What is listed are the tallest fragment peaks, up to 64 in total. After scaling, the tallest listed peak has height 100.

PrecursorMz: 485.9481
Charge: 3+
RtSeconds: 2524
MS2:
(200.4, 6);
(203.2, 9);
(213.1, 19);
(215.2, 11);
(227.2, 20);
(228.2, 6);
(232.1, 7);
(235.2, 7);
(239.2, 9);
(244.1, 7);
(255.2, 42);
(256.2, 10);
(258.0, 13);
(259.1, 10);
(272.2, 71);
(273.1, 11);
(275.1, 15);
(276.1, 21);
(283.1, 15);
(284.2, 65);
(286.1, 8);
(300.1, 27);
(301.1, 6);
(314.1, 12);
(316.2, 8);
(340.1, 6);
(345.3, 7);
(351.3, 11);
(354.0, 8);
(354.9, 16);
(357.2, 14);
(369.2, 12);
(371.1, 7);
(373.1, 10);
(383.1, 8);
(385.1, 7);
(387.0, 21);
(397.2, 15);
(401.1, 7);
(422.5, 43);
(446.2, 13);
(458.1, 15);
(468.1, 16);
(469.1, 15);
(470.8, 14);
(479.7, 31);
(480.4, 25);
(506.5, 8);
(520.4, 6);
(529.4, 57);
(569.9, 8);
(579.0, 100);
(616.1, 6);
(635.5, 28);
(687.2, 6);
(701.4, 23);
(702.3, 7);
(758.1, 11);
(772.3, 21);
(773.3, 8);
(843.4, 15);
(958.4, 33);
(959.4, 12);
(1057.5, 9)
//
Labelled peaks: no ion series assigned
Proposed sequence: no confident match

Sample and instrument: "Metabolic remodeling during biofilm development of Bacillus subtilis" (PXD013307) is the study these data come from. The analysed material came from Bacillus subtilis subsp. subtilis NCIB 3610 = ATCC 6051 = DSM 10. Conditions of this sample: strain: NCIB 3610; material: pellicle biofilm cells; time: 28 h. The protease here was trypsin. Peptides were fragmented with HCD. Fragment m/z values are accurate only to about 0.5.